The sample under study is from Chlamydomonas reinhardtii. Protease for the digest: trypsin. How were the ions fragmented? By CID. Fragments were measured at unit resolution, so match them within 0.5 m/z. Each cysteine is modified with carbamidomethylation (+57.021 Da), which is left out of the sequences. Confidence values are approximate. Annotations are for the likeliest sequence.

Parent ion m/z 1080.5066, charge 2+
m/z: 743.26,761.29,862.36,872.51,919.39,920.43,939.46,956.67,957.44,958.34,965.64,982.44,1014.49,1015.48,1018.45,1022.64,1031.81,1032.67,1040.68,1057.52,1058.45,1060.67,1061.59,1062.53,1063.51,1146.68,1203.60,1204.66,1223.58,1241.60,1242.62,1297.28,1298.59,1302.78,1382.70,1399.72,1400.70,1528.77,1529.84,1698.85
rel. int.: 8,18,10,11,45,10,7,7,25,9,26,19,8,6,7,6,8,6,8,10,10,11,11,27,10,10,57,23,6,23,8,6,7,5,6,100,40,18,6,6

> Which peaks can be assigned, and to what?
862.36 is y9 | 919.39 is y10 | 1018.45 is y11 | 1146.68 is y13 | 1203.60 is y14 | 1302.78 is y15 | 1399.72 is y16 | 1528.77 is y17 | 872.51 is y19^2+ | 965.64 is y21^2+ | 761.29 is b7 | 957.44 is b9 | 1014.49 is b10 | 1241.60 is b13 | 1298.59 is b14 | 1698.85 is b18 | 1058.45 is y12-17 | 1382.70 is y16-17 | 956.67 is y21-18^2+ | 743.26 is b7-18 | 939.46 is b9-18 | 1223.58 is b13-18 | 1057.52 is y12-18 or a11 | 920.43 is y10 13C | 958.34 is b9 13C | 1015.48 is b10 13C | 1204.66 is y14 13C | 1242.62 is b13 13C | 1400.70 is y16 13C | 1529.84 is y17 13C

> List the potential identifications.
* MVGESQEPVGAGVGGSQQGGSNK (confidence 0.99)

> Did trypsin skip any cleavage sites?
Missed cleavages: none.

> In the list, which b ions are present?
b7, b9, b10, b13, b14 and b18.